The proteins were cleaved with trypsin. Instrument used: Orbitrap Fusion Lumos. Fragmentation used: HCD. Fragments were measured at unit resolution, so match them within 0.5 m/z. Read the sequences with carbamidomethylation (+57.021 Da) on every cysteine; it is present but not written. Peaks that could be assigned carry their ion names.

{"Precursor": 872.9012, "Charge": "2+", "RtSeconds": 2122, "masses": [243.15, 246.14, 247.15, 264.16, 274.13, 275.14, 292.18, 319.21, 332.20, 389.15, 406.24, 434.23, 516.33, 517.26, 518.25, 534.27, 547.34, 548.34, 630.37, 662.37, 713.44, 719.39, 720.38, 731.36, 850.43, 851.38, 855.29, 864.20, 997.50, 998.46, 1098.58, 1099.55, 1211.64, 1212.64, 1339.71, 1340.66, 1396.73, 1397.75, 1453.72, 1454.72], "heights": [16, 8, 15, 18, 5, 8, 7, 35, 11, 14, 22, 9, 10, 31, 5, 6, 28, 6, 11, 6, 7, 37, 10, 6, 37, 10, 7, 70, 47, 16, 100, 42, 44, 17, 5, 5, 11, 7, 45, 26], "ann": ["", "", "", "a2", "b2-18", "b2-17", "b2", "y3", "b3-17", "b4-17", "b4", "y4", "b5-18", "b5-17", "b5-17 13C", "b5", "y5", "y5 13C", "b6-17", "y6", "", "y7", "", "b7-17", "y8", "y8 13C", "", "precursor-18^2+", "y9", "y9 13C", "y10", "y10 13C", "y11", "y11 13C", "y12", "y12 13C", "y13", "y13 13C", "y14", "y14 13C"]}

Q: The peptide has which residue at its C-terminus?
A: Arginine (R).

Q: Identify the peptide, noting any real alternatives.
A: {"QYGGQITFMGDIDSGR": "99%"}

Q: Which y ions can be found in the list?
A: y3, y4, y5, y6, y7, y8, y9, y10, y11, y12, y13 and y14.

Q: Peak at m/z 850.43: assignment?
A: Ion y8 is the peak at m/z 850.43: the last 8 residues (MGDIDSGR), charge 1+.

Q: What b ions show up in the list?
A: b2, b4 and b5.